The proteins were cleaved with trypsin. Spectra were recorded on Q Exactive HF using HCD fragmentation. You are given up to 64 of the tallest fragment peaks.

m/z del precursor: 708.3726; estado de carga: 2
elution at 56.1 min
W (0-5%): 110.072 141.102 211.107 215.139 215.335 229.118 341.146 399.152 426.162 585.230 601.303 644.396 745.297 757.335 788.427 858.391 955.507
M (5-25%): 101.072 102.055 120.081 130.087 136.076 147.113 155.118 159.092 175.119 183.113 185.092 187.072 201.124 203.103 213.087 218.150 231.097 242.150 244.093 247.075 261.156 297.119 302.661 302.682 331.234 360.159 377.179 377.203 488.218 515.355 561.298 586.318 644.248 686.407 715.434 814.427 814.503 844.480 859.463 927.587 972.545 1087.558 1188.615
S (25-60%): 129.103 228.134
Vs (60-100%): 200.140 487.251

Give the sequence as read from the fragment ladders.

The precursor's neutral mass is 1414.731 Da, given m/z 708.3726 and charge 2+.

y ions, from the C-terminus, starting at water plus a proton (19.018):
y1 147.113: +128.095 = K
y2 218.150: +71.037 = A
y3 331.234: +113.084 = L/I
y5 515.355: +184.121 = a gap, perhaps A + L/I
y6 644.396: +129.041 = E
y7 715.434: +71.038 = A
y8 844.480: +129.046 = E
y9 972.545: +128.065 = Q
y10 1087.558: +115.013 = D
y11 1188.615: +101.057 = T
MH+ exceeds the last y ion by 227.12, corresponding to a gap, perhaps A + R, or L/I + N, or Q + V

These steps get as far as [227.12 Da]TDQEAE[184.121 Da]LAK, leaving the gaps open. L stands for leucine or isoleucine, which have the same mass.

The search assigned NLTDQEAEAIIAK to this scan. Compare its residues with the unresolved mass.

NL weighs 227.127, for the gap of 227.12.
AI weighs 184.121, for the gap of 184.121.
Whole peptide: calculated 1414.730 Da, measured 1414.731.

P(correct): 99%
Peaks accounted for:
immonium Q: 101.07
immonium E: 102.06
y1-H2O: 129.10
y1-NH3: 130.09
y1: 147.11
a2: 200.14
y2-NH3: 201.12
b2-NH3: 211.11
y2: 218.15
b2: 228.13
y3: 331.23
y5: 515.36
y6: 644.40
y7: 715.43
y8: 844.48
y9-NH3: 955.51
y9: 972.55
y10: 1087.56
y11: 1188.62